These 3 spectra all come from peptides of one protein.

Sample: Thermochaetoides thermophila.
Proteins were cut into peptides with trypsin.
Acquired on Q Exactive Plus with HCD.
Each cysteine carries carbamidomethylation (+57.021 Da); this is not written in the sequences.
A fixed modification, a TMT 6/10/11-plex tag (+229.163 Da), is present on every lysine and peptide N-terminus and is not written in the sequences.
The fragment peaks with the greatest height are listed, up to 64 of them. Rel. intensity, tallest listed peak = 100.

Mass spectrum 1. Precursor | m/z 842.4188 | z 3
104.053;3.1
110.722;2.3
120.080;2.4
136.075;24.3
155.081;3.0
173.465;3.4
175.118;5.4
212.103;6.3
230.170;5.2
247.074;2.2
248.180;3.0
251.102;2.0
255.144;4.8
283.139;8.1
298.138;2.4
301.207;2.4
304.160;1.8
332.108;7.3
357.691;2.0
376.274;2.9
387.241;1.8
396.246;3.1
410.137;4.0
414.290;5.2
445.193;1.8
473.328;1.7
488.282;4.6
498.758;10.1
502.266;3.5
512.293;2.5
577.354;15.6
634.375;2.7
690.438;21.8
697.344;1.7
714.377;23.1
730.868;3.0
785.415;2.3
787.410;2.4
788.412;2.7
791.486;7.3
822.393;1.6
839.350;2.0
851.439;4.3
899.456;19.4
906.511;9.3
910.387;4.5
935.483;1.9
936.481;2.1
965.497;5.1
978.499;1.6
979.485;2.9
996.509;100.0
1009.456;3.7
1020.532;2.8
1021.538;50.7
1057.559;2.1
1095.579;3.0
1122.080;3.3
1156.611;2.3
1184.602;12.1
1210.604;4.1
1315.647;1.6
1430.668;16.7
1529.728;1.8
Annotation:
y1+ +R: 175.118
y2+ +E: 304.160
y4+ +AI: 488.282
y6+ +PE: 714.377
y6++: 357.691
y7+ +A: 785.415
y9+ +GG: 899.456
y10+ +P: 996.509
y10++: 498.758
y11+ +V: 1095.579
y12+ +D: 1210.604
b1+ +A: 301.207
b2+ +L: 414.290
b3+ +Y: 577.354
b4+ +L: 690.438
b5+ +T: 791.486
b6+ +D: 906.511
b7+ +D: 1021.538
b8+ +Y: 1184.602
b9+ +M: 1315.647
b10+ +D: 1430.668
b11+ +V: 1529.728
y6-NH3+: 697.344
y10-H2O+: 978.499
y10-NH3+: 979.485
a8+: 1156.611
internal PG: 155.081
internal PGG: 212.103
internal MD: 247.074
internal PGGA: 283.139
internal APE: 298.138
internal TDD: 332.108
internal DYM: 410.137
internal LTDD: 445.193
immonium M: 104.053
immonium Y: 136.075
tag ion: 230.170
Peptide matches:
* ALYLTDDYMDVPGGAPEAIER (99%)

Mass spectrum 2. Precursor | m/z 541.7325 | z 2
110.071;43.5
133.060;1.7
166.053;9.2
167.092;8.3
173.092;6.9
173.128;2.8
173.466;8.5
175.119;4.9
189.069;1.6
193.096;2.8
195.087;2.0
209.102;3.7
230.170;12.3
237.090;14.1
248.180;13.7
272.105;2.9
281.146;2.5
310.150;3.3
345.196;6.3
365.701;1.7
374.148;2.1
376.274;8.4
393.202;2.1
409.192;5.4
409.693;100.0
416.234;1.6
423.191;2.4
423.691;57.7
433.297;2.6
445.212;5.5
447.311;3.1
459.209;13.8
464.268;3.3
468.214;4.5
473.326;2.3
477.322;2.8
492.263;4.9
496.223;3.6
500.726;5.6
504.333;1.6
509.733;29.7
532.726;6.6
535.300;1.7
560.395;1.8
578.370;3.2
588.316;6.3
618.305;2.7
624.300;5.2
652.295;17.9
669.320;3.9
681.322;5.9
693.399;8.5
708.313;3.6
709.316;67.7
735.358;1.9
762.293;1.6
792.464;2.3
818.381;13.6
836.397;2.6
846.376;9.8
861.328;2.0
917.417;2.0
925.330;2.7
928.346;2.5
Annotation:
y1+ +M(+15.99): 166.053
y2+ +A: 237.090
y3+ +H: 374.148
b1+ +D: 345.196
b2+ +F: 492.263
b3+ +C: 652.295
b4+ +G: 709.316
b5+ +H: 846.376
b5++: 423.691
b6+ +A: 917.417
b6++: 459.209
y2-CH4SO+: 173.092
y3-CH4SO+: 310.150
a2+: 464.268
a3+: 624.300
a4+: 681.322
a5+: 818.381
precursor-CH4SO++: 509.733
precursor-H2O++: 532.726
internal GH-CO: 167.092
internal GH: 195.087
internal HA: 209.102
immonium H: 110.071
tag ion: 230.170
Peptide matches:
* DFCGHAM(+15.99) (98%)

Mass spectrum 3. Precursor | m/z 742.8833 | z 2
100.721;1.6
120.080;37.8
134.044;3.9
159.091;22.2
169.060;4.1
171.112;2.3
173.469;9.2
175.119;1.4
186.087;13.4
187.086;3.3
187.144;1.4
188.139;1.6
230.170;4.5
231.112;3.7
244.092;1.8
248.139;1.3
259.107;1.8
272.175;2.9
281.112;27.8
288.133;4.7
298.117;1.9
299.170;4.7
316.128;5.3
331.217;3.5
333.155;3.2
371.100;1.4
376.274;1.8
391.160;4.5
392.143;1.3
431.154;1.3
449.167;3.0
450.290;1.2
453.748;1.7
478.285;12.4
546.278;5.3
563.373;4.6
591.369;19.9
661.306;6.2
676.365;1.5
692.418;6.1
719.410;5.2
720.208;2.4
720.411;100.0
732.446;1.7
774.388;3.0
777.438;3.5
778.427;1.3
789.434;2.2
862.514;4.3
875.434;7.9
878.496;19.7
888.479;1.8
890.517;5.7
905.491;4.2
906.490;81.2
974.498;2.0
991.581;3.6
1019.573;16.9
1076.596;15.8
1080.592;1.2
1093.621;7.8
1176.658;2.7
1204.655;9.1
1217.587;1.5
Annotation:
y1+ +D: 134.044
y2+ +F: 281.112
b1+ +T: 331.217
b2+ +F: 478.285
b3+ +I: 591.369
b4+ +E: 720.411
b5+ +W: 906.490
b6+ +I: 1019.573
b7+ +G: 1076.596
b8+ +Q: 1204.655
y3-H2O+: 391.160
y3-NH3+: 392.143
y4-NH3+: 449.167
b5-H2O+: 888.479
a2+: 450.290
a3+: 563.373
a4+: 692.418
a5+: 878.496
a6+: 991.581
a8+: 1176.658
internal IG: 171.112
internal GQ: 186.087
internal EW-CO: 288.133
internal EW-H2O: 298.117
internal IGQ: 299.170
internal EW: 316.128
internal GQF: 333.155
immonium F: 120.080
immonium W: 159.091
tag ion: 230.170
Peptide matches:
* TFIEWIGQFD (99%)

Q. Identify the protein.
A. Rab GDP dissociation inhibitor (CTHT_0029670, G0S8F2, Chaetomium thermophilum).

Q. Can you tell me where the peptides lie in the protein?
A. TFIEWIGQFD (152-161), DFCGHAM (193-199), ALYLTDDYMDVPGGAPEAIER (200-220).

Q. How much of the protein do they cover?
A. Covered residues: 38/465 (8%).